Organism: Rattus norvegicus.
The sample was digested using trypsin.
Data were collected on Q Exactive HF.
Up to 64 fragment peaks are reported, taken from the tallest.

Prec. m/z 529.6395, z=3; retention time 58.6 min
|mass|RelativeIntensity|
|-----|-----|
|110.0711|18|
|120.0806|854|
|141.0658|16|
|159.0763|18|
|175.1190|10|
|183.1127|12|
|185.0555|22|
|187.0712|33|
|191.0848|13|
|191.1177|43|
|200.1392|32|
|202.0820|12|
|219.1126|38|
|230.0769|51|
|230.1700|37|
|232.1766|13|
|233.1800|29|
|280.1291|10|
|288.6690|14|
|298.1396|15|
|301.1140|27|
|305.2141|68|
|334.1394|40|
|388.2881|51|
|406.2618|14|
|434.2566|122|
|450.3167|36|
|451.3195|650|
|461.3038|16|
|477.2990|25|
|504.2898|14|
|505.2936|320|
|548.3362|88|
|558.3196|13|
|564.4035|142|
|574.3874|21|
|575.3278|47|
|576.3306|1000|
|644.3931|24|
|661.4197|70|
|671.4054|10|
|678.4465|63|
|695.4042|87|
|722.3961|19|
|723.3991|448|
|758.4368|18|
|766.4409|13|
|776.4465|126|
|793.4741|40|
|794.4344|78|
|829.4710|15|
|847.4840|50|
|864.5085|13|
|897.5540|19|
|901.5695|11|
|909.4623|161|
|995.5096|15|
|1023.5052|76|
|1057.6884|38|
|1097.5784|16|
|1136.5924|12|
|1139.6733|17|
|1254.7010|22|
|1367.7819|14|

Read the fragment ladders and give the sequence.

The precursor sits at m/z 529.6395 with charge 3+, so the neutral mass is 1585.897 Da.

y series read C-terminus first; origin at water plus a proton (19.018):
y1 451.3195: +432.3017 = K(+304.21)
y2 564.4035: +113.0840 = L/I
y3 678.4465: +114.0430 = N
y4 793.4741: +115.0276 = D
y5 864.5085: +71.0344 = A
The last y ion falls 722.40 short of MH+, which corresponds to a gap that this step does not resolve

The b ions, taken from the N-terminus, build up from a proton (1.007):
b1 434.2566: +433.2493 = E with the terminal +304.21
b2 505.2936: +71.0370 = A
b3 576.3306: +71.0370 = A
b4 723.3991: +147.0685 = F
b5 794.4344: +71.0353 = A
b6 909.4623: +115.0279 = D
b7 1023.5052: +114.0429 = N
b8 1136.5924: +113.0872 = L/I
Delta (MH+ - H2O - last b): 432.30 = K(+304.21)

Sequence matched: [TMTpro]-EAAFADNLK[TMTpro] (theoretical mass 1585.896 Da). Telling L from I takes more than these masses.

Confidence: almost certain
Peak annotations:
mz,ion
120.0806,F immonium
159.0763,internal-AD-CO
187.0712,internal-AD
191.1177,internal-AF-CO
202.0820,internal-DN-CO
219.1126,internal-AF
230.0769,internal-DN
301.1140,internal-ADN
305.2141,tag ion
334.1394,internal-FAD
406.2618,a1
434.2566,b1
451.3195,y1
477.2990,a2
505.2936,b2
548.3362,a3
558.3196,b3-H2O
564.4035,y2
576.3306,b3
661.4197,y3-NH3
678.4465,y3
695.4042,a4
723.3991,b4
766.4409,a5
776.4465,y4-NH3
793.4741,y4
794.4344,b5
847.4840,y5-NH3
864.5085,y5
909.4623,b6
995.5096,a7
1023.5052,b7
1136.5924,b8